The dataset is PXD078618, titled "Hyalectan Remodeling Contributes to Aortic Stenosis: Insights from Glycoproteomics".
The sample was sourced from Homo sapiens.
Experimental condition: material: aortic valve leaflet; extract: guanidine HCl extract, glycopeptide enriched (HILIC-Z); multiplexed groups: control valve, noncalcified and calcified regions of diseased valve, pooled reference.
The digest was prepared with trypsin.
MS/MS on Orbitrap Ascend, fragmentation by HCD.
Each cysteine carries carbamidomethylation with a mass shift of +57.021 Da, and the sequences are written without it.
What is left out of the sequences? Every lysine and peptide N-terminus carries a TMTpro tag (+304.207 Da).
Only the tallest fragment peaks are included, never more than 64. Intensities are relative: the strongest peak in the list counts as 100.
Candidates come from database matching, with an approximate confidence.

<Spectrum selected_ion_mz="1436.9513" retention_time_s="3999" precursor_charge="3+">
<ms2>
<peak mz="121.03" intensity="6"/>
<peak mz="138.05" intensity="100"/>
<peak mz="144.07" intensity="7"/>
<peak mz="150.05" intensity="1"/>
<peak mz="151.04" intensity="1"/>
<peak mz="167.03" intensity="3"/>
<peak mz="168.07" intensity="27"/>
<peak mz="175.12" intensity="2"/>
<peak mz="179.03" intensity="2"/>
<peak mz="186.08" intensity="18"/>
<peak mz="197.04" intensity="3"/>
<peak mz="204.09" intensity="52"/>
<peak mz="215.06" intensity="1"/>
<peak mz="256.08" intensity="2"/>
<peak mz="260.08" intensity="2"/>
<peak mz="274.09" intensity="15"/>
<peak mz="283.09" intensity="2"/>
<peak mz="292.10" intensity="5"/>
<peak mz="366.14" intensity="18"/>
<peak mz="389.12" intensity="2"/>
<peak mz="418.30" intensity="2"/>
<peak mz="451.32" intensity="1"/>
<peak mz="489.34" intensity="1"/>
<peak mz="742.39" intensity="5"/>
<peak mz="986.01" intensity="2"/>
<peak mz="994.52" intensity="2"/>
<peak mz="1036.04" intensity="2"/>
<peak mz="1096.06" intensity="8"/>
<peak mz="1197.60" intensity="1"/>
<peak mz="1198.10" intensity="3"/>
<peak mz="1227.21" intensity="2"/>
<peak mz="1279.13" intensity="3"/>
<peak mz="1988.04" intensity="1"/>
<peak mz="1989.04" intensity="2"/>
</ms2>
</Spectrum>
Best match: LANLTQGEDQYYLR carrying about 2320 Da of N-glycan of unsettled composition, taking the precursor as the M+1 isotope peak
Estimated confidence: 90%
Neutral mass: 4307.832 Da
Assigned peaks: 138.05 HexNAc fragment, 144.07 HexNAc fragment, 168.07 HexNAc-2H2O, 175.12 y_1, 186.08 HexNAc-H2O, 204.09 HexNAc, 274.09 NeuAc-H2O, 292.10 NeuAc, 366.14 HexHexNAc, 418.30 b_1, 489.34 b_2, 742.39 y_5, 994.52 Y0++, 1096.06 Y1++, 1197.60 Y2++, 1198.10 Y2++ M+1, 1988.04 Y0, 1989.04 Y0 M+1